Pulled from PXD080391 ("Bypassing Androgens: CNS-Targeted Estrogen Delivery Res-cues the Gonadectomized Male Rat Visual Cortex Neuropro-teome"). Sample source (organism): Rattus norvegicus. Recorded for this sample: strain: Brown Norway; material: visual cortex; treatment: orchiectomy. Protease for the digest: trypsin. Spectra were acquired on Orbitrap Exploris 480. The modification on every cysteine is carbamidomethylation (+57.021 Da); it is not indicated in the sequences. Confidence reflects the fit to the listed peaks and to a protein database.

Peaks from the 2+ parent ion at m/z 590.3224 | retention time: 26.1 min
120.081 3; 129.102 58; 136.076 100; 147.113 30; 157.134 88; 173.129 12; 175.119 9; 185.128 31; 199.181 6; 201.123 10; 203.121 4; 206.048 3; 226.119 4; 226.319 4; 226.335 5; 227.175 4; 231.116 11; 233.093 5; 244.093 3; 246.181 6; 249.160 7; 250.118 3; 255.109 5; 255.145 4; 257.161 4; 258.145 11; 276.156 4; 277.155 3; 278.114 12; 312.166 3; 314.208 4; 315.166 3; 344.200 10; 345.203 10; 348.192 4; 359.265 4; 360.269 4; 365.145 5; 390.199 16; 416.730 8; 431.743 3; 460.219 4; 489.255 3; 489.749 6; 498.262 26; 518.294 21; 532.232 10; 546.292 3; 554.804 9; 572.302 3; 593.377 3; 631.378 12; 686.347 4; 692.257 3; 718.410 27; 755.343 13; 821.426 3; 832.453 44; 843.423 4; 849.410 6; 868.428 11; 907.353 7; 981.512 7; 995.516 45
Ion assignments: y1 at 147.113, y2 at 276.156, y3 at 390.199, y4 at 518.294, y5 at 631.378, y6 at 718.410, y7 at 832.453, y7++ at 416.730, y8 at 995.516, y8++ at 498.262, y9++ at 554.804, b2 at 185.128, b3 at 348.192, y1-H2O at 129.102, y2-H2O at 258.145, y8-H2O++ at 489.255, y8-NH3++ at 489.749, y9-NH3++ at 546.292, a2 at 157.134, internal-SI-CO at 173.129, internal-SI at 201.123, internal-NE at 244.093, internal-LY-CO at 249.160, internal-YN-CO at 250.118, internal-LY at 277.155, internal-YN at 278.114, internal-NSI at 315.166, internal-YNS at 365.145, imm Y at 136.076
Leading candidate: ALYNSIKNEK (confidence 99%)
Modifications: none
Elemental formula: C52H86N14O17
Monoisotopic mass: 1178.6295 Da
Error: +0.6 ppm
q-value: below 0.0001
Protein: Pleckstrin and Sec7 domain containing 3 (Psd3, A0A8I5Y8H6)
Organism: Rattus norvegicus
Measured neutral mass: 1178.630 Da